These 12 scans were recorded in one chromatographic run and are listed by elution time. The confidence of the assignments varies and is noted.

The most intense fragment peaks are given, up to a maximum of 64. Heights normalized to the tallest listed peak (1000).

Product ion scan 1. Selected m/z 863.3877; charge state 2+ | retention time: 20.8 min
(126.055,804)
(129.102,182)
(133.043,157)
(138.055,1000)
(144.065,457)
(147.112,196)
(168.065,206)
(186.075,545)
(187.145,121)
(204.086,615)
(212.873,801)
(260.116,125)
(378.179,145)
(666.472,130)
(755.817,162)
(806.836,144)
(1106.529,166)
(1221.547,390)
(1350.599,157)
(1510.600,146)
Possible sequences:
- LTC[Carbamidomethyl]EDENVRTEC[Carbamidomethyl]AK selected as M+1, 0.90
Calculated monoisotopic mass: 1723.7505 Da
Explained intensity: 27%
Marked peaks: y10 = 1221.547; y1 = 147.112; y1-H2O = 129.102; y9 = 1106.529; y12++ = 755.817; y11 = 1350.599; immonium C(cam) = 133.043; y12 = 1510.600; y3 = 378.179; a2 = 187.145

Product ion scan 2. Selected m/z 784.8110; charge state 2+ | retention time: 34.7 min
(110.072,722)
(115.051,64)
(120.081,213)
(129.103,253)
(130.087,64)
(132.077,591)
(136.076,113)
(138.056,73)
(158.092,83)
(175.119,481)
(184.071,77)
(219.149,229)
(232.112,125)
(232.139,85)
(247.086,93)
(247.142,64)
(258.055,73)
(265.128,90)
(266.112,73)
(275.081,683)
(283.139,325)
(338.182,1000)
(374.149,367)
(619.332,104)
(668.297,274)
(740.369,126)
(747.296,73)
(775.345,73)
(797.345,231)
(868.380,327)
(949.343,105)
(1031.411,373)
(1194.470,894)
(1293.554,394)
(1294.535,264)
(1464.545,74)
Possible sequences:
- NC[Carbamidomethyl]VYM[Oxidation]SESQDYR selected as M+1, 0.99
Calculated monoisotopic mass: 1566.6079 Da
Explained intensity: 55%
Marked peaks: y2 = 338.182; y9 = 1194.470; b2 = 275.081; y1 = 175.119; y10 = 1293.554; y8 = 1031.411; b3 = 374.149; y5 = 668.297; y6 = 797.345; immonium Y = 136.076; a2 = 247.086; y1-NH3 = 158.092; b2-NH3 = 258.055

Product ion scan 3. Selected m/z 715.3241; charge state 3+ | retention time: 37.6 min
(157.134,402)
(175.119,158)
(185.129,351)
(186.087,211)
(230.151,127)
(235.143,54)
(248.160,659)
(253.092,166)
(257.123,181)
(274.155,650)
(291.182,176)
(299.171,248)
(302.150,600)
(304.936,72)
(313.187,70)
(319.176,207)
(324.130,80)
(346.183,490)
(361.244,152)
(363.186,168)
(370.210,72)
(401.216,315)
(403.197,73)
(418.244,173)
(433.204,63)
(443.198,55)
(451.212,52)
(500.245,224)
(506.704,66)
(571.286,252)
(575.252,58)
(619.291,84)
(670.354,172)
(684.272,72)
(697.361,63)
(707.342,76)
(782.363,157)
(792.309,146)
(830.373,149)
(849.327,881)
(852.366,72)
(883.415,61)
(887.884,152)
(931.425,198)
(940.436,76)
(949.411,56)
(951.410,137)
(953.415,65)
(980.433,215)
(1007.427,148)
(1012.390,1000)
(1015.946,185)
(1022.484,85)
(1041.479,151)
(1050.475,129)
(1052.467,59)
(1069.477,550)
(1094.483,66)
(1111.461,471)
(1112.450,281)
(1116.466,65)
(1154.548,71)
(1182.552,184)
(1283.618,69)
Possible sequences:
- IANAATQDSGVYTC[Carbamidomethyl]VAHDTK, carrying a sodium ion in place of a proton (+21.982 Da) at an undetermined site, 0.90
Marked peaks: y2 = 248.160; a2 = 157.134; b2 = 185.129; y5 = 571.286; b3 = 299.171; y4 = 500.245; y18++ = 980.433; y8 = 931.425; y19++ = 1015.946; ANA internal = 257.123; b7 = 670.354; y3 = 363.186; y16++ = 887.884; y7 = 830.373; y19-NH3++ = 1007.427; b10 = 951.410; b11 = 1050.475; y2-H2O = 230.151; a11 = 1022.484; AHD internal = 324.130; b4 = 370.210; y15++ = 852.366; y9 = 1094.483

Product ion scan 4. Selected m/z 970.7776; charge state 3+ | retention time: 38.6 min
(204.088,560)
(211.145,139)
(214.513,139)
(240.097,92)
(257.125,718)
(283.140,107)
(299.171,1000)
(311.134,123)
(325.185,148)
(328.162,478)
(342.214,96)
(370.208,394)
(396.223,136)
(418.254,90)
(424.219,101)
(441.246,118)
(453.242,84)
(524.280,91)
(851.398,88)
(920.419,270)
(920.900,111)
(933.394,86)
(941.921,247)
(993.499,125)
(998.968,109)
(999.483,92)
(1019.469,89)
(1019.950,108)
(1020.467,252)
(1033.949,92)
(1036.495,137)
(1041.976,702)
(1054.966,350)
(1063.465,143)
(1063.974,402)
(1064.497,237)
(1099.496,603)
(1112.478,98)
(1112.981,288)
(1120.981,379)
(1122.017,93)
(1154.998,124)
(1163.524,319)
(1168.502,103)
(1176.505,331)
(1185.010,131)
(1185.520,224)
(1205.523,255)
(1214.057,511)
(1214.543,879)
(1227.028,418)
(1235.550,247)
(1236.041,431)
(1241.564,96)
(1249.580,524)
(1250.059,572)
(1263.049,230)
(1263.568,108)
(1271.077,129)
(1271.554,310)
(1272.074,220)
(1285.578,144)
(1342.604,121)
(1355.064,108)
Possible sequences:
- IANAATQDSGVYTC[Carbamidomethyl]VAHDTK[Carbamyl]GC[Carbamidomethyl]ESRR, 0.40
Marked peaks: b3 = 299.171; ANA internal = 257.125; ANAA internal = 328.162; y21-NH3++ = 1227.028; b4 = 370.208; y19++ = 1120.981; y18-NH3++ = 1054.966; y20-NH3++ = 1176.505; y10-NH3 = 1271.554; y21++ = 1235.550; y15++ = 941.921; y20++ isotope = 1185.520; y18++ = 1063.465; y8 = 1036.495; y20++ = 1185.010; y22++ = 1271.077; y11-NH3 = 1342.604; b5 = 441.246; y24-NH3++ = 1355.064; y17++ = 1019.950; b5-NH3 = 424.219; y19-NH3++ = 1112.478; a4 = 342.214; b6-H2O = 524.280; y3 = 418.254; y8-NH3 = 1019.469; y14-H2O++ = 851.398; y15-NH3++ = 933.394

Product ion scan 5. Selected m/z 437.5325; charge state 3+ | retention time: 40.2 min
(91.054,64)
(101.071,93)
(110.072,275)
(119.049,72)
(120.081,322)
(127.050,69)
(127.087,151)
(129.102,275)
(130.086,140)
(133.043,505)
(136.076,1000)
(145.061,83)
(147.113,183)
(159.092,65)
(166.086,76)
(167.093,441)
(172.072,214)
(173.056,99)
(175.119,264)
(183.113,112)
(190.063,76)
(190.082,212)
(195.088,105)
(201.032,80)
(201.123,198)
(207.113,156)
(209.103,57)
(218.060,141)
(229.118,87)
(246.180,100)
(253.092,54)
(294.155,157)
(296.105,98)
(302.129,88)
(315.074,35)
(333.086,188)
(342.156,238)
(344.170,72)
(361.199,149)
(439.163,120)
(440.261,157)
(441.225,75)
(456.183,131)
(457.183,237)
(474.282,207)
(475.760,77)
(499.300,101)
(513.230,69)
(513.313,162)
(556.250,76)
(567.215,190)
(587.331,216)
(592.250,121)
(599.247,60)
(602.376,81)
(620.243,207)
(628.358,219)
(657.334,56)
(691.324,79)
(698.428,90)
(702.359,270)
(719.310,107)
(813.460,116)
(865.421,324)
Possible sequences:
- IDGC[Carbamidomethyl]YDFH[Carbamidomethyl]VK, 0.90
Calculated monoisotopic mass: 1309.5761 Da
Explained intensity: 48%
Marked peaks: immonium Y = 136.076; immonium C(cam) = 133.043; y6 = 865.421; immonium F = 120.081; y1-H2O = 129.102; immonium H = 110.072; y5 = 702.359; DFH[Carbamidomethyl] internal = 457.183; y4 = 587.331; YDFH[Carbamidomethyl] internal = 620.243; a2 = 201.123; DGC[Carbamidomethyl] internal = 333.086; y1 = 147.113; y3 = 440.261; y1-NH3 = 130.086; y2 = 246.180; b2 = 229.118; DFH[Carbamidomethyl]V internal = 556.250; FH[Carbamidomethyl]V internal = 441.225; y7++ = 513.230; y9++ = 599.247

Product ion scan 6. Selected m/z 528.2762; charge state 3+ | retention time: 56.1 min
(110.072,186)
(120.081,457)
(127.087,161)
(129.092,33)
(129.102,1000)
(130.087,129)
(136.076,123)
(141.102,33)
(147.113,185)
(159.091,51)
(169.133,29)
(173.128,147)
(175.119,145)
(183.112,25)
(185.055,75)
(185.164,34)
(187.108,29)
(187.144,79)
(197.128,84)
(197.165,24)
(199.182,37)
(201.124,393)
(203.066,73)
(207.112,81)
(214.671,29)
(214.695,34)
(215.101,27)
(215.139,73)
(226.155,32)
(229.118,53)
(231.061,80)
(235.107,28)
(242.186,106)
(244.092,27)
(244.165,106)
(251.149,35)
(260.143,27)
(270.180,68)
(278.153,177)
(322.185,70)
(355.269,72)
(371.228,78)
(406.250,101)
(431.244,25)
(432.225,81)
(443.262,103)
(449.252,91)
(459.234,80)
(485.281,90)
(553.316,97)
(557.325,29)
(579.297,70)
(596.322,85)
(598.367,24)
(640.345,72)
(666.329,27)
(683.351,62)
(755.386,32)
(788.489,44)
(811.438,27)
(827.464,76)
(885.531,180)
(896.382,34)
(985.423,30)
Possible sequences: unidentified

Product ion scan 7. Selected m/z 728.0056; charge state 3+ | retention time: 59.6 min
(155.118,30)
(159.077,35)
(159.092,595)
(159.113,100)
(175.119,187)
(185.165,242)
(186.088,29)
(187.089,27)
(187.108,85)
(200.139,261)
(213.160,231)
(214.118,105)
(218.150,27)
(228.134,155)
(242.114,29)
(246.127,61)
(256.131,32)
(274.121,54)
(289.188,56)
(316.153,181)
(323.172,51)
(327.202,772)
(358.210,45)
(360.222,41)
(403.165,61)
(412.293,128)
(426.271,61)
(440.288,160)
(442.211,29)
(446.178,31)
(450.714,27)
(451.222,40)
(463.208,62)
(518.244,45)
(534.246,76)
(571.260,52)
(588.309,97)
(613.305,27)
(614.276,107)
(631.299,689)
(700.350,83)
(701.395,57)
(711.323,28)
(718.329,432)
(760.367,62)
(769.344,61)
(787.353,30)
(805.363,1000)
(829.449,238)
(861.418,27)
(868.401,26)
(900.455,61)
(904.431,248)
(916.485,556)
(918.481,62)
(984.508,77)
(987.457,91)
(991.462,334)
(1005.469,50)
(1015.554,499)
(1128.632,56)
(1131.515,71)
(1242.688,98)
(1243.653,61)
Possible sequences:
- K[Carbamyl]SVC[Carbamidomethyl]LETGSWSVSSPAC[Carbamidomethyl]QR, 0.75
- [Carbamyl]-KSVC[Carbamidomethyl]LETGSWSVSSPAC[Carbamidomethyl]QR, 0.15
Localization is not certain.
Marked peaks (first sequence): y7 = 805.363; y5 = 631.299; immonium W = 159.092; y6 = 718.329; y9 = 991.462; y8 = 904.431; y1 = 175.119; y5++ = 316.153; y5-NH3 = 614.276; SV-CO internal = 159.113; b9-H2O = 987.457; SV internal = 187.108; y4 = 534.246; y3 = 463.208; b6 = 760.367; C[Carbamidomethyl]LE internal = 403.165; C[Carbamidomethyl]L-CO internal = 246.127; C[Carbamidomethyl]L internal = 274.121; b9 = 1005.469; b3 = 358.210; b4 = 518.244; TG internal = 159.077; SPA internal = 256.131; y3-NH3 = 446.178; y7-H2O = 787.353; b2-NH3 = 242.114; b7 = 861.418; b8-H2O++ = 450.714

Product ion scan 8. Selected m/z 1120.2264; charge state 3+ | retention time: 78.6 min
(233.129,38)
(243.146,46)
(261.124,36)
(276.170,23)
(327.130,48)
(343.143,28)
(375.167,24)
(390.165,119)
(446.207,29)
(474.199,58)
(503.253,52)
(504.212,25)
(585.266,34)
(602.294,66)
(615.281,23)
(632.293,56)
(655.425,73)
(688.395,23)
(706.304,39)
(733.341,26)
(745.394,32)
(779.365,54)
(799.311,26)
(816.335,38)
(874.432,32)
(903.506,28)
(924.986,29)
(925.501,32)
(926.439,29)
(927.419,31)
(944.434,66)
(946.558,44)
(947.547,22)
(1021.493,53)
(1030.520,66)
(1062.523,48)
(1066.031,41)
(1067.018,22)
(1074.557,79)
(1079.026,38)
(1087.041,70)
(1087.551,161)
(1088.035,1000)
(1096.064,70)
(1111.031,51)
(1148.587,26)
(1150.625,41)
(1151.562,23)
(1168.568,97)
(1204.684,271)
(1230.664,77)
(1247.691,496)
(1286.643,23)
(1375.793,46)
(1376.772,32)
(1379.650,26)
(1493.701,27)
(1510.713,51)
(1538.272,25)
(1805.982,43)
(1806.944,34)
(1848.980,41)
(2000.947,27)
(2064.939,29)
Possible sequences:
- KNPYEIEFFPNMPDNFKPGFGAYPVK[Carbamyl]IR, 0.85
Calculated monoisotopic mass: 3357.6645 Da
Explained intensity: 47%
Marked peaks: y11 = 1247.691; y19-NH3++ = 1087.551; PYE internal = 390.165; b9 = 1168.568; y11-NH3 = 1230.664; y5 = 655.425; y19++ = 1096.064; y19-H2O++ = 1087.041; PDNFK internal = 602.294; PDNF internal = 474.199; b5 = 632.293; PYEIEF internal = 779.365; b8 = 1021.493; b4 = 503.253; b12 = 1510.713; PDN internal = 327.130; b2 = 243.146; y12 = 1375.793; y8 = 946.558; y10 = 1150.625; y16 = 1848.980; b7 = 874.432; b6 = 745.394; y16++ = 924.986; PNM internal = 343.143; b12-NH3 = 1493.701; b11 = 1379.650; NPYE internal = 504.212; NPY internal = 375.167; y12++ = 688.395; b9-NH3 = 1151.562; b5-NH3 = 615.281

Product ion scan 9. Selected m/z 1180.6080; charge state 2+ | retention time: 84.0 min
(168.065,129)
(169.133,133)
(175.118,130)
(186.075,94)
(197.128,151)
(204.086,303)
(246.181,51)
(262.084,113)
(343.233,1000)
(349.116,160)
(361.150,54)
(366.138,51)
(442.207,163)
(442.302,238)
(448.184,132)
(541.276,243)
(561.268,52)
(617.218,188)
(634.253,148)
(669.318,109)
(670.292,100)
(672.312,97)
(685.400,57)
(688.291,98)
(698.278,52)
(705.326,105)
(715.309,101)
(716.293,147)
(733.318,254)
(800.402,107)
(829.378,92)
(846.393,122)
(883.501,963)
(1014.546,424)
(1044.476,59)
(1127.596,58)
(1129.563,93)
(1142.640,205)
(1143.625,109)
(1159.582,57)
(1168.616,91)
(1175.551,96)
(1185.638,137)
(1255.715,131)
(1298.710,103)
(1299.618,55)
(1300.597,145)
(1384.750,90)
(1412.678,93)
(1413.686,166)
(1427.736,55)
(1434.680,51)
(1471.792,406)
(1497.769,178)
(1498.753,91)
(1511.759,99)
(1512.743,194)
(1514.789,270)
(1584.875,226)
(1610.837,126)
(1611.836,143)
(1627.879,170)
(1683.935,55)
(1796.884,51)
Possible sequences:
- DGISNM[Oxidation]VISEIK[Carbamyl]MPTGWVPVK, 0.90
Calculated monoisotopic mass: 2359.1916 Da
Explained intensity: 63%
Marked peaks: y3 = 343.233; y8 = 883.501; y9 = 1014.546; y13 = 1514.789; b7 = 733.318; PTGWV internal = 541.276; y4 = 442.302; b6-NH3 = 617.218; y13-NH3 = 1497.769; y14 = 1627.879; PTGW internal = 442.207; SNM[Oxidation] internal = 349.116; VP internal = 197.128; b6 = 634.253; b7-NH3 = 716.293; y14-NH3 isotope = 1611.836; y10 = 1185.638; VP-CO internal = 169.133; SNM[Oxidation]V internal = 448.184; y14-NH3 = 1610.837; b8 = 846.393; NM[Oxidation] internal = 262.084; b7-CH4SO = 669.318; y11 = 1298.710; b7-H2O = 715.309; b11 = 1175.551; b8-NH3 = 829.378; y10-NH3 = 1168.616; b10-H2O = 1044.476; y6 = 685.400; NM[Oxidation]V internal = 361.150; y2 = 246.181

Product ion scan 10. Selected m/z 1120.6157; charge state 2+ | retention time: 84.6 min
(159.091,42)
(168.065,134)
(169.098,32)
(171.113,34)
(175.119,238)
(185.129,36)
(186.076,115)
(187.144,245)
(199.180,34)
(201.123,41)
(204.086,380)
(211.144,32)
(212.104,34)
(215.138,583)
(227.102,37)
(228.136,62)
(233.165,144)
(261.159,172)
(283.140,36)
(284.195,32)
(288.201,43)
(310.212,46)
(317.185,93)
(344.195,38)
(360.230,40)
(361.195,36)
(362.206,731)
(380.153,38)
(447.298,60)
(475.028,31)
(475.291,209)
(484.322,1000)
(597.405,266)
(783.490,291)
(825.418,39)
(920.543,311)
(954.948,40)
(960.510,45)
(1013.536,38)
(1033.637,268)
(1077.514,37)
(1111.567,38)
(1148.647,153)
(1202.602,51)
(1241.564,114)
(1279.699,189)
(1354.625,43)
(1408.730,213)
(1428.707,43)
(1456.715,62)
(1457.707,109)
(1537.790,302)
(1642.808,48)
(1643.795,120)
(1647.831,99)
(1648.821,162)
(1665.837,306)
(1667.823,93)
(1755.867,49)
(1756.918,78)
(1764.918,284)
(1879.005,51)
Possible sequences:
- TLFIVQEEMDLHWIPVIR selected as M+1, 0.90
Calculated monoisotopic mass: 2238.1871 Da
Explained intensity: 79%
Marked peaks: y4 = 484.322; b3 = 362.206; b2 = 215.138; y7 = 920.543; y13 = 1665.837; y12 = 1537.790; y6 = 783.490; y14 = 1764.918; y8 = 1033.637; y5 = 597.405; a2 = 187.144; y1 = 175.119; y11 = 1408.730; b4 = 475.291; y10 = 1279.699; LF internal = 261.159; y13-NH3 = 1648.821; y9 = 1148.647; LF-CO internal = 233.165; b12 isotope = 1457.707; y13-H2O = 1647.831; VQ internal = 228.136; b12 = 1456.715; a4 = 447.298; b14 = 1755.867; b13 = 1642.808; IPV internal = 310.212; b8 = 960.510; y2 = 288.201; a12 = 1428.707; immonium W = 159.091; FIV internal = 360.230; parent-NH3++ = 1111.567; b3-H2O = 344.195; IP internal = 211.144

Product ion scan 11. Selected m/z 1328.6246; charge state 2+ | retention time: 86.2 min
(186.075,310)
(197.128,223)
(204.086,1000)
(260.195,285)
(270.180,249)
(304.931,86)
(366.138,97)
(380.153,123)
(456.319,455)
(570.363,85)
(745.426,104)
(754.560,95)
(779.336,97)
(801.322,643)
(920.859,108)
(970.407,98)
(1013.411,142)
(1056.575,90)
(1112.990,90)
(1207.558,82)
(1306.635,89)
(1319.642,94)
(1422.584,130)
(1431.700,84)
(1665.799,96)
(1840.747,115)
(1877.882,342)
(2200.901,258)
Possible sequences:
- VGIYAC[Carbamidomethyl]DPDAYTTFEDVFNPVIK with a sodium ion in place of a proton (+21.982 Da) (unlocalised), 0.40
Marked peaks: y4 = 456.319; y16 = 1877.882; y2 = 260.195; b19 = 2200.901; b3 = 270.180; b16 = 1840.747; b7 = 779.336; y14 = 1665.799; y5 = 570.363; y12 = 1431.700

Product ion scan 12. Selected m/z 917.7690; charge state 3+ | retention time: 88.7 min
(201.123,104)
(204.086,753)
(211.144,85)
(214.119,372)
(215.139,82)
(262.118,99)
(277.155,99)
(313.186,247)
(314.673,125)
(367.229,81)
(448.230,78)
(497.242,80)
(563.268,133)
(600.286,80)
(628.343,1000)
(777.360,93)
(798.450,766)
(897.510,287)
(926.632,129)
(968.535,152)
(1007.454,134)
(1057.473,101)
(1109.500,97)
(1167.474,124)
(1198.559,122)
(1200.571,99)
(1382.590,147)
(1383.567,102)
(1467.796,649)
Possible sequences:
- NVVVGGVVYYM[Oxidation]GIGSAC[Carbamidomethyl]TEDVDIC[Carbamidomethyl]R selected as M+2, 0.90
Calculated monoisotopic mass: 2748.2557 Da
Explained intensity: 21%
Marked peaks: b2 = 214.119; b3 = 313.186; y12 = 1382.590; y8 = 1007.454; y4 = 563.268; y9 = 1167.474; y6 = 777.360; y3 = 448.230

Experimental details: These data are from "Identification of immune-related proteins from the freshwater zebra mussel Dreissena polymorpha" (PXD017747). The sample was sourced from Dreissena polymorpha. The proteins underwent trypsin digestion. MS/MS acquired on Q Exactive HF.